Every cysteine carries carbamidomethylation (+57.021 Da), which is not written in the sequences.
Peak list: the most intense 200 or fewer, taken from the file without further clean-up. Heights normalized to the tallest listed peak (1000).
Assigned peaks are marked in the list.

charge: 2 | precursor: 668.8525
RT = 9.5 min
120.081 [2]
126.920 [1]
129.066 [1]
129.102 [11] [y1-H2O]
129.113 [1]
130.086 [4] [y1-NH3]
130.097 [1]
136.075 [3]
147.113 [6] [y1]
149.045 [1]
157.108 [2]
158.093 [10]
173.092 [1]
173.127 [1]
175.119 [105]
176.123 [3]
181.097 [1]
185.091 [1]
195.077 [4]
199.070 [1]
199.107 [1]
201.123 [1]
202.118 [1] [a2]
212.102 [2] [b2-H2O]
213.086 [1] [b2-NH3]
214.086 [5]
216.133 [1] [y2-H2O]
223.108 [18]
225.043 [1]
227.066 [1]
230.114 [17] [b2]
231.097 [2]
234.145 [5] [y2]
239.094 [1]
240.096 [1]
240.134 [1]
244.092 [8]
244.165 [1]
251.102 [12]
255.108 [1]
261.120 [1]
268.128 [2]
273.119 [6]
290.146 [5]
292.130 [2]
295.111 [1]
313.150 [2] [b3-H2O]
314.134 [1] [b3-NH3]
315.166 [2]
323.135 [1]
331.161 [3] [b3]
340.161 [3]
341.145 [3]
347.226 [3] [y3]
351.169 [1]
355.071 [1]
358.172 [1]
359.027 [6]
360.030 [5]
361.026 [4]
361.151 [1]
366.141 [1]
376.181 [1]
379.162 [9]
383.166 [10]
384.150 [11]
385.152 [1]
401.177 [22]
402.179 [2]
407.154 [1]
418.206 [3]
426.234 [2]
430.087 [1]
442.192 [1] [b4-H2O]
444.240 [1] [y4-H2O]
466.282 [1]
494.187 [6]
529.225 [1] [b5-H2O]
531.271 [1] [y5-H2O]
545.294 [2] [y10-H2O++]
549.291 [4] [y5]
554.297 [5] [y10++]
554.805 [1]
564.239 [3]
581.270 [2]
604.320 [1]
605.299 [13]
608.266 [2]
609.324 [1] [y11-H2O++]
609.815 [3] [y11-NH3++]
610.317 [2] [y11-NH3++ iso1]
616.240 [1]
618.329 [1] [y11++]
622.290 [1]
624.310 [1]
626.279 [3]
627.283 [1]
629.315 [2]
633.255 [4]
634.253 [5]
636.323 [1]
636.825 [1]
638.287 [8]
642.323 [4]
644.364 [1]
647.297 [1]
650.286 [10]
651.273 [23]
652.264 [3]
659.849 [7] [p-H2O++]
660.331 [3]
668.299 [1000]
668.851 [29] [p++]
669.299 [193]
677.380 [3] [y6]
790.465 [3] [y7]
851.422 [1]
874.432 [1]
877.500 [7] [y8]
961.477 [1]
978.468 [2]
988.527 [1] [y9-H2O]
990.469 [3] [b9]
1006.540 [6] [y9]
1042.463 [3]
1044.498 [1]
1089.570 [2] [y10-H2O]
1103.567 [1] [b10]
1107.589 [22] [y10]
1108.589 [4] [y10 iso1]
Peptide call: TQTESLKSDLSK (near certain)
Modified residues: none | Elemental formula: C55H97N15O23 | Monoisotopic mass: 1335.6882 Da | Share of listed intensity explained: 9% | Backbone bonds with an ion: 10 of 11 | Protein: Nucleoprotein TPR (Tpr, A0A2B4SAK8) | Residues: 1453-1464 | Measured neutral mass: 1335.690 Da

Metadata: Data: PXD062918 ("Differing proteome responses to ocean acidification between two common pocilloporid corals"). Species of origin: Stylophora pistillata. The proteins had been digested by trypsin. Ion dissociation was performed by HCD.